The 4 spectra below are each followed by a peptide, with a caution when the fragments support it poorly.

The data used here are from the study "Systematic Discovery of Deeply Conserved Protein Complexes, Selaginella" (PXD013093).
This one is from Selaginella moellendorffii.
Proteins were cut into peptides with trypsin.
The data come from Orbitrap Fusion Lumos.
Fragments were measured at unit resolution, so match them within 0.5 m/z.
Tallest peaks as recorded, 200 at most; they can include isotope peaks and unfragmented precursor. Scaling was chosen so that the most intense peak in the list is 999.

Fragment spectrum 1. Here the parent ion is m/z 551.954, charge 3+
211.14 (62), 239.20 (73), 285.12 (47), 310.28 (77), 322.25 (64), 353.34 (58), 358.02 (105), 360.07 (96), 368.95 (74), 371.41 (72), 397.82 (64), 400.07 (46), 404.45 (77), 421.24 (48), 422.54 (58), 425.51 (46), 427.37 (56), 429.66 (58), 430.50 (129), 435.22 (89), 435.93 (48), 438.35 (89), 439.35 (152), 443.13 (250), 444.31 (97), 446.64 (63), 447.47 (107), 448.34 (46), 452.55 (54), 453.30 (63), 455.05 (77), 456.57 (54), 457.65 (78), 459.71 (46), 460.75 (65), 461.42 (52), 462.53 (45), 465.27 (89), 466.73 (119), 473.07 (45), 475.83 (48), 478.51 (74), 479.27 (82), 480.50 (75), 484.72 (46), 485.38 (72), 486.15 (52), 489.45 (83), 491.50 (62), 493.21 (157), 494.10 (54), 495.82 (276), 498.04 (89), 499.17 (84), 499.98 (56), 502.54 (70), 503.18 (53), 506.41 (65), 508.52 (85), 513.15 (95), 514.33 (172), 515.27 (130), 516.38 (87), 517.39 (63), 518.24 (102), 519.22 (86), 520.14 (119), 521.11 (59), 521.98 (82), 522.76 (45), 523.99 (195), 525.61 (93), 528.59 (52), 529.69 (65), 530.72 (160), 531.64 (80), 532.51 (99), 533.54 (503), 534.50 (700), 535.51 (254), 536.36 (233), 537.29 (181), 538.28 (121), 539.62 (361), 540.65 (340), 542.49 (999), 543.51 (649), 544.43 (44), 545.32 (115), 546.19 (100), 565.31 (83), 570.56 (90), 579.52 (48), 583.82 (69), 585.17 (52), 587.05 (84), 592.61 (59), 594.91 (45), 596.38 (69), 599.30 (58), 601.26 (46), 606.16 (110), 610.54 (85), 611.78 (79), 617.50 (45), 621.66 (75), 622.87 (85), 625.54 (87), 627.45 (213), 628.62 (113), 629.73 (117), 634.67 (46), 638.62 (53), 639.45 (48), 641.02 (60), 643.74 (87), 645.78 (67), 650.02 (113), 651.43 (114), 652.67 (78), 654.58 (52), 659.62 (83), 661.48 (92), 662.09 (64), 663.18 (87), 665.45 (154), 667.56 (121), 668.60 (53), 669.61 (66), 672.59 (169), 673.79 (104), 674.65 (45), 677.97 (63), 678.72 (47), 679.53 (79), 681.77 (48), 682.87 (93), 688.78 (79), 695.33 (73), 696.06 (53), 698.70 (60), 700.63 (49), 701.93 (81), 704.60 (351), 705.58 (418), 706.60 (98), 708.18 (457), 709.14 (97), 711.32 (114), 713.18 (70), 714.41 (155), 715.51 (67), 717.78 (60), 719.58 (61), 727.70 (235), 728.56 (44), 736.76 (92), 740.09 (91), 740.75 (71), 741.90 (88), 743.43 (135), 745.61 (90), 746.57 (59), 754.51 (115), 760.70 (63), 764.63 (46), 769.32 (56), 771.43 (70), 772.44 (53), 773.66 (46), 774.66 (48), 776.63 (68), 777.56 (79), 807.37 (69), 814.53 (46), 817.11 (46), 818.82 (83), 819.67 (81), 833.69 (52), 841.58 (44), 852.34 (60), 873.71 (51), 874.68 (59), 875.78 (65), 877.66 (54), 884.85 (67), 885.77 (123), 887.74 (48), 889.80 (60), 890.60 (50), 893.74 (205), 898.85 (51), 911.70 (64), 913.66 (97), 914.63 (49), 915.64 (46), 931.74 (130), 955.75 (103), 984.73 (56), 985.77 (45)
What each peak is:
514.33 y4
627.45 y5
622.87 y10++
672.59 y11++
708.18 y12++
239.20 b2
310.28 b3
570.56 b10++
606.16 b11++
740.09 b13++
628.62 y5 isotope
Sequence: THAVMEPFIIAMHR with an M+1 precursor
Confidence: 99%
PTMs: none | Observed mass: 1652.840 Da (M+1 peak)

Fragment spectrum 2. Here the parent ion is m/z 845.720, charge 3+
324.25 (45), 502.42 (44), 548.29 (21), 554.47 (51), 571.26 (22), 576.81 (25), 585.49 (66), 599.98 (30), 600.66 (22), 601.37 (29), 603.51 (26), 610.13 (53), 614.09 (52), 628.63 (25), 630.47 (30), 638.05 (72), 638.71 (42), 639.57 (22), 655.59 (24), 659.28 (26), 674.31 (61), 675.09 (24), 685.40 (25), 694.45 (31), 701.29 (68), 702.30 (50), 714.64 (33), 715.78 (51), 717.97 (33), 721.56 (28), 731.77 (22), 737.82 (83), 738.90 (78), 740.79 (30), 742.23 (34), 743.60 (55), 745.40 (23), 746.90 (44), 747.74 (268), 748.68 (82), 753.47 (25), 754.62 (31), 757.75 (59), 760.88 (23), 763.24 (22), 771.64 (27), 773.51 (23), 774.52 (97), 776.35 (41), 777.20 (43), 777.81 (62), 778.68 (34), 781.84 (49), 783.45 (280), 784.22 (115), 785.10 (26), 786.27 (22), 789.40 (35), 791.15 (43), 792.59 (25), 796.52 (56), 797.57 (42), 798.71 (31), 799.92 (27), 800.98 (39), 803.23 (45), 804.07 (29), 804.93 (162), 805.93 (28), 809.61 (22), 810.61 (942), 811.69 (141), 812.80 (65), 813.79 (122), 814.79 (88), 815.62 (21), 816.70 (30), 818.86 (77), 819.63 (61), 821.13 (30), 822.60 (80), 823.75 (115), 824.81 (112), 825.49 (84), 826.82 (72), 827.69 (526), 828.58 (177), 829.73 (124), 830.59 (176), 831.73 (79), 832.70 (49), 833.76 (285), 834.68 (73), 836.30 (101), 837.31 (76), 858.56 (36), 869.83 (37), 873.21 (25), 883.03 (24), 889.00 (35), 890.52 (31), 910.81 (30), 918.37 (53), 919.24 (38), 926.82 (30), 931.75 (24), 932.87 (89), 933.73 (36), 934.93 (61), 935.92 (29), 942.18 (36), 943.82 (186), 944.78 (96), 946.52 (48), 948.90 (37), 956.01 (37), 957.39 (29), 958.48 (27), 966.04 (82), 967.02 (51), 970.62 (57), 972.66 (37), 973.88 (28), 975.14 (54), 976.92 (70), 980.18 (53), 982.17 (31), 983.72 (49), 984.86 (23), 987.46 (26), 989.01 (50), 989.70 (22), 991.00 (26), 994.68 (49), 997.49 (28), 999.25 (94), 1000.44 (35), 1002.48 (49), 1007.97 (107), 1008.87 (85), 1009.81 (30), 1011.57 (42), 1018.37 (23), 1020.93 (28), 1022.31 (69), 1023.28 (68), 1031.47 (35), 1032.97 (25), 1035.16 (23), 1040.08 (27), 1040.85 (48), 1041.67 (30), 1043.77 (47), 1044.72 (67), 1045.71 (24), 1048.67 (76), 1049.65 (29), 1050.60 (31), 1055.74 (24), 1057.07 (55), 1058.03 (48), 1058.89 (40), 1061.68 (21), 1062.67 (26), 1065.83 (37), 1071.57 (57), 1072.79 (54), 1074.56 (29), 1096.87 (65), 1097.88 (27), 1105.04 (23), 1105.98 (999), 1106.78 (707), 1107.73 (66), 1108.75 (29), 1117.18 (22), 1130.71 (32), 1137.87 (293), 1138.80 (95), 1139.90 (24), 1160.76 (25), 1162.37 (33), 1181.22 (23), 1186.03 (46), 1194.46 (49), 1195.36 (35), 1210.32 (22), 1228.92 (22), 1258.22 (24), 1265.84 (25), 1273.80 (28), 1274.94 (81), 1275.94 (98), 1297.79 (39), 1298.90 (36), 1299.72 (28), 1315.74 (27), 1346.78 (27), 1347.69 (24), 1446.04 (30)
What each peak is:
1105.98 y18++
999.25 y16-H2O++
Sequence: EGHPVQYNDFGAFQDKDFYQ[Deamidated]K with an M+1 precursor
Confidence: 45%
Alternative assignments: EGHPVQYNDFGAFQDKDFYQK with an M+2 precursor - 25%; EGHPVQYNDFGAFQ[Deamidated]DKDFYQK with an M+1 precursor - 10%; EGHPVQYN[Deamidated]DFGAFQDKDFYQK with an M+1 precursor - 5%
A deamidated peptide is hard to tell from a heavier isotope of the unmodified one.
Observed mass: 2534.138 Da (M+1 peak)

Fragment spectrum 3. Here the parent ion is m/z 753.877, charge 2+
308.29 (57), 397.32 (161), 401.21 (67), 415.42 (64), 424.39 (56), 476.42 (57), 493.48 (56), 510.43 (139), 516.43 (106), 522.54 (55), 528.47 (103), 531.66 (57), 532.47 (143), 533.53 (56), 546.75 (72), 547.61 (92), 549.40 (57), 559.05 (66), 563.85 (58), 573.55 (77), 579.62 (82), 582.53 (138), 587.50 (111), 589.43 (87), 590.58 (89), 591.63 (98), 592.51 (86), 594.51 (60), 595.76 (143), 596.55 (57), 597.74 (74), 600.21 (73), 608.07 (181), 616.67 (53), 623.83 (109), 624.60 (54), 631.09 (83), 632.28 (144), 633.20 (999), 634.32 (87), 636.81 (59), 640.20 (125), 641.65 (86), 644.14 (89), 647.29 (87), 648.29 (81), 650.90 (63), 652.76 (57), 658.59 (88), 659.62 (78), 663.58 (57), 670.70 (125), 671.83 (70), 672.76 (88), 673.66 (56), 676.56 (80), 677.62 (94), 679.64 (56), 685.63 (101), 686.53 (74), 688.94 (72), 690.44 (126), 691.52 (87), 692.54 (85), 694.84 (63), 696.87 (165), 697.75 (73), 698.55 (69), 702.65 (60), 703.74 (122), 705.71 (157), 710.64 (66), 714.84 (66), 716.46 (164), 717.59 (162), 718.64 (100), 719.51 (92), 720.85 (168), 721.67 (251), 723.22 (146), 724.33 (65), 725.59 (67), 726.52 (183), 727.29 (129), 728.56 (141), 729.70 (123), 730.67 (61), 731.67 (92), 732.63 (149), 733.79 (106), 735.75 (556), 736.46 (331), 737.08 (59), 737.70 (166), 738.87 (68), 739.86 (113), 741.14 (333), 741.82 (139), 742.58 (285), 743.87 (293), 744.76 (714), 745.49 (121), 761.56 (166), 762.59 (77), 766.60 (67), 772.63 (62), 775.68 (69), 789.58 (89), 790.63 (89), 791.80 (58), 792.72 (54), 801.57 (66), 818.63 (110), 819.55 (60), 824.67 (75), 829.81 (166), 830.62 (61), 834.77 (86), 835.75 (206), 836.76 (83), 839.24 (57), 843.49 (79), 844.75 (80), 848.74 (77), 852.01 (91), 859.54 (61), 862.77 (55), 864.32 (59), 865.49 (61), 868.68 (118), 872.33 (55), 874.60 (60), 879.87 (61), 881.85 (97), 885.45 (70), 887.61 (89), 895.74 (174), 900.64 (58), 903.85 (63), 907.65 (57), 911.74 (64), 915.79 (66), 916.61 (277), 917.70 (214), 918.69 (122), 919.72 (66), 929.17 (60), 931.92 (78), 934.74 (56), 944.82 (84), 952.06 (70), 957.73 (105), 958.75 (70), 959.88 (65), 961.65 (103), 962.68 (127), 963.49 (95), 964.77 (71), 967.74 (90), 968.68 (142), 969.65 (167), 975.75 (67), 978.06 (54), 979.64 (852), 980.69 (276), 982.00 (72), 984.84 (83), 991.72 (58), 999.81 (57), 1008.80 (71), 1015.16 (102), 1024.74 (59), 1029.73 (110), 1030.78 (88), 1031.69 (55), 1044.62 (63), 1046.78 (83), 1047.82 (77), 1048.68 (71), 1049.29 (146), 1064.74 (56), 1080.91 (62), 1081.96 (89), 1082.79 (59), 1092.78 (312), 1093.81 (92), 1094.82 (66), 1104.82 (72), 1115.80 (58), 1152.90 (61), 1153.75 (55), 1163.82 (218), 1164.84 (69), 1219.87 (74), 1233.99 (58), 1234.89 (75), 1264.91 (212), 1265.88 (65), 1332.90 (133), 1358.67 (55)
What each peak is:
532.47 y4
761.56 y6
979.64 y7
1092.78 y8
1163.82 y9
1264.91 y10
633.20 y10++
415.42 b4
528.47 b5
874.60 b7
975.75 b8
1219.87 b10
1332.90 b11
397.32 b4-H2O
510.43 b5-H2O
728.56 b6-H2O
957.73 b8-H2O
744.76 precursor-H2O++
533.53 y4 isotope
762.59 y6 isotope
980.69 y7 isotope
1093.81 y8 isotope
1164.84 y9 isotope
1265.88 y10 isotope
Sequence: EITALW[Dioxidation]QTDELR
Confidence: 90%
PTMs: dioxidation on W6 | Observed mass: 1505.739 Da

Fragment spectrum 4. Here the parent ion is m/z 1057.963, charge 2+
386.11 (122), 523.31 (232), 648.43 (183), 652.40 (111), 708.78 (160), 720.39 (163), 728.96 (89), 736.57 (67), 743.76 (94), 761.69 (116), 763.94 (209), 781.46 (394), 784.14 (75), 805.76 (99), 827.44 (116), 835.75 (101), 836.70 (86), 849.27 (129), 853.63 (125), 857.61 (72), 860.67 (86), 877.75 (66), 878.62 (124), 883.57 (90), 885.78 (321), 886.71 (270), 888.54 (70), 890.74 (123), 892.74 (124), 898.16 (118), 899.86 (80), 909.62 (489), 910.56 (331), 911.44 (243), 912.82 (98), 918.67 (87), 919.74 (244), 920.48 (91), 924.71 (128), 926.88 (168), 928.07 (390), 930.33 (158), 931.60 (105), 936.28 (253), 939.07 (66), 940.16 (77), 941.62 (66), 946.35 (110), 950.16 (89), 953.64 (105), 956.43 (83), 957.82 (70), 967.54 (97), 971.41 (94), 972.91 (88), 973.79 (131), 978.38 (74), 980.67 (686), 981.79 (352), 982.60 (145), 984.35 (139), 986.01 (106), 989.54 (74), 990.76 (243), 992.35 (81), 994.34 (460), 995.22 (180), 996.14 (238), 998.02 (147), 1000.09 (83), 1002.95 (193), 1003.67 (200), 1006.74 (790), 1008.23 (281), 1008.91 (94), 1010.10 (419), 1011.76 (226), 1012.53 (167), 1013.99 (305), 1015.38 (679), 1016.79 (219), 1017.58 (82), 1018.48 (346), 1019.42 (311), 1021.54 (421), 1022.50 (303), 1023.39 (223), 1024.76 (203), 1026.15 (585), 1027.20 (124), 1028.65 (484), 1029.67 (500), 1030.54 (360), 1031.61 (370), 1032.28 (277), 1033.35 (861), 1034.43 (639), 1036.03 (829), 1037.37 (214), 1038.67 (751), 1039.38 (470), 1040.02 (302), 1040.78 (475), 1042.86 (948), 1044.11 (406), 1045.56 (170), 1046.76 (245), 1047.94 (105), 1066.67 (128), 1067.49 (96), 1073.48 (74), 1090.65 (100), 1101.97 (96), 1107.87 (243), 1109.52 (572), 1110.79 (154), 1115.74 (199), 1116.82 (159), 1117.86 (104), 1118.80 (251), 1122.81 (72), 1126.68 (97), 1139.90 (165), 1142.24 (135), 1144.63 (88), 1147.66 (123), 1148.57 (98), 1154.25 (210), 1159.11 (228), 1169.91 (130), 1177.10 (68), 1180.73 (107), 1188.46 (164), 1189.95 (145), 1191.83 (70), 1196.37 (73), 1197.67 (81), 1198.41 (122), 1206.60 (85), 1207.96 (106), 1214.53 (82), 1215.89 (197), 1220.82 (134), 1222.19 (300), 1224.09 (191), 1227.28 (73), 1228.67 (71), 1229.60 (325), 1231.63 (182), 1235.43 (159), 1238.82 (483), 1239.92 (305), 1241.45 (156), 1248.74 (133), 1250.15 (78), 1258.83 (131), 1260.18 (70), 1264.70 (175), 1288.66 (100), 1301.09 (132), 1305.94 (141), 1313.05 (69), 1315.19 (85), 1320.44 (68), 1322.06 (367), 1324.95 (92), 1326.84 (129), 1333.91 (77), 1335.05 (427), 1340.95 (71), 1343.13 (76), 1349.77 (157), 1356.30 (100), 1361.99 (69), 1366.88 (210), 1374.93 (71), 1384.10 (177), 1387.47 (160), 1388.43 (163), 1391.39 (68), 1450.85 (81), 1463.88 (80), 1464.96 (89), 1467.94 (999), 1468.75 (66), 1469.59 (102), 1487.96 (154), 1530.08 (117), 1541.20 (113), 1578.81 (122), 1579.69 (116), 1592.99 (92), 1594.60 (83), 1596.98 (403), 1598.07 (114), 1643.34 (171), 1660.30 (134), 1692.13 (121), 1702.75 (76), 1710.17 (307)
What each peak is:
652.40 y5
781.46 y6
909.62 y7
980.67 y8
1109.52 y9
1238.82 y10
1366.88 y11
1467.94 y12
1596.98 y13
1710.17 y14
648.43 b5
877.75 b7
1006.74 b8
1335.05 b11
1463.88 b12
1592.99 b13
860.67 b7-NH3
910.56 y7 isotope
981.79 y8 isotope
1239.92 y10 isotope
1464.96 b12 isotope
1468.75 y12 isotope
1598.07 y13 isotope
Sequence: YNQLETQEEAQEETGW[Dioxidation]K
Confidence: 85%
Alternative assignments: other - 15%
PTMs: dioxidation on W16 | Observed mass: 2113.911 Da